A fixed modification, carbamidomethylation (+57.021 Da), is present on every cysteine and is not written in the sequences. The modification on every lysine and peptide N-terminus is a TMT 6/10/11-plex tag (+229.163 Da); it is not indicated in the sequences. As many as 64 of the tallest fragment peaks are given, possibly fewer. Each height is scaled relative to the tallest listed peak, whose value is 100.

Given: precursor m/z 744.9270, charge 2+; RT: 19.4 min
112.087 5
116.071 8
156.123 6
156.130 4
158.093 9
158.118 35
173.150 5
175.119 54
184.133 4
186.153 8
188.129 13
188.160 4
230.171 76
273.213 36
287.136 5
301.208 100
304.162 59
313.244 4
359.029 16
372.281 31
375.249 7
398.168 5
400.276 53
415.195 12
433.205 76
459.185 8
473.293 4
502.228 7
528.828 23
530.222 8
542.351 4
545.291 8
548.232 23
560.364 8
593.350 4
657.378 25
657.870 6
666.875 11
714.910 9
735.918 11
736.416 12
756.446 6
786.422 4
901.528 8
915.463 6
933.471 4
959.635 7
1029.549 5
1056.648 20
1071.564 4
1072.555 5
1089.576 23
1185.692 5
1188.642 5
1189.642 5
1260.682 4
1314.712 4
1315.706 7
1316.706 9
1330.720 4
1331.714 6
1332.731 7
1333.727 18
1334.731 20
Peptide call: AVPSKN(+0.98)EER, confident
Theoretical neutral mass: 1487.8350 Da
Share of listed intensity explained: 73%
Backbone bonds with an ion: 6 of 8
Measured neutral mass: 1487.839 Da
Order taken from the database: P3-K5
Marked peaks: immonium R-NH3 = 112.09, y1-NH3 = 158.09, y1 = 175.12, cleaved tag = 230.17, a1 = 273.21, y2-NH3 = 287.14, b1 = 301.21, y2 = 304.16, a2 = 372.28, b2 = 400.28, y3-H2O = 415.20, y3 = 433.21, internal KN(+0.98) = 473.29, b6 2+ = 528.83, y4-H2O = 530.22, internal PSK = 542.35, y7 2+ = 545.29, y4 = 548.23, b7 2+ = 593.35, internal PSKN(+0.98) = 657.38, b8 2+ = 657.87, precursor-H2O 2+ = 735.92, precursor-NH3 2+ = 736.42, internal PSKN(+0.98)E = 786.42, internal PSKN(+0.98)EE = 915.46, b6 = 1056.65, y7-H2O = 1071.56, y7-NH3 = 1072.56, y7 = 1089.58, b7 = 1185.69, y8 = 1188.64, y8 iso1 = 1189.64

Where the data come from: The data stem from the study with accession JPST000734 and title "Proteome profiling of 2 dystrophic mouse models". The sample comes from Mus musculus. Experimental condition: strain: C57BL/6 background; material: tibialis anterior muscle; health: mixed: healthy and Duchenne muscular dystrophy models; time: 80 weeks of age; multiplexed genotypes: wild type, mdx, mdx52 (3 mice each); fraction: IEF fraction 60. The digesting enzyme was trypsin. Spectra from Q Exactive, fragmentation method HCD.